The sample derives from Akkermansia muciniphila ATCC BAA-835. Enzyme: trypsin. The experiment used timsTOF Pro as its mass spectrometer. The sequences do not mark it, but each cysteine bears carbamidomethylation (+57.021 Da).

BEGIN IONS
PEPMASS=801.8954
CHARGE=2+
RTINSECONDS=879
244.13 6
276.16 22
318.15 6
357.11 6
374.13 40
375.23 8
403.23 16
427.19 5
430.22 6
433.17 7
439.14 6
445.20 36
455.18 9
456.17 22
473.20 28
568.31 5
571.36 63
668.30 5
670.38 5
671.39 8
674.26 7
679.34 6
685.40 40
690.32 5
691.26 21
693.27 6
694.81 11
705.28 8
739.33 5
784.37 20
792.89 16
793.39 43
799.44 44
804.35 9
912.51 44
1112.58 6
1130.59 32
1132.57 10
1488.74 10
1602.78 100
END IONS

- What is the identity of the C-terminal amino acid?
  That is arginine (R).

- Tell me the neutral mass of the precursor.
  1601.776 Da, obtained as 2 × (m/z − 1.00728).

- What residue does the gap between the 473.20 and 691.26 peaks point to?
  Observed 218.06, residue mass 218.07, matched to tryptophan (W) with dioxidation.

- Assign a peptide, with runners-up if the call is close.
  NGSDVW[Dioxidation]LNNPVVTR (probable, 90%)

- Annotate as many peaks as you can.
  1602.78 parent
571.36 y5
912.51 y8
799.44 y7
793.39 parent-NH3++
685.40 y6
374.13 b4
445.20 a5
1130.59 y9
473.20 b5
456.17 b5-NH3
276.16 y2
691.26 b6
792.89 parent-H2O++
1488.74 y13
455.18 b5-H2O
804.35 b7
375.23 y3
433.17 int DVW[Dioxidation]
1112.58 y9-H2O
357.11 b4-NH3

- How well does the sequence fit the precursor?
  The error is -2.2 ppm relative to the theoretical m/z of 801.8972.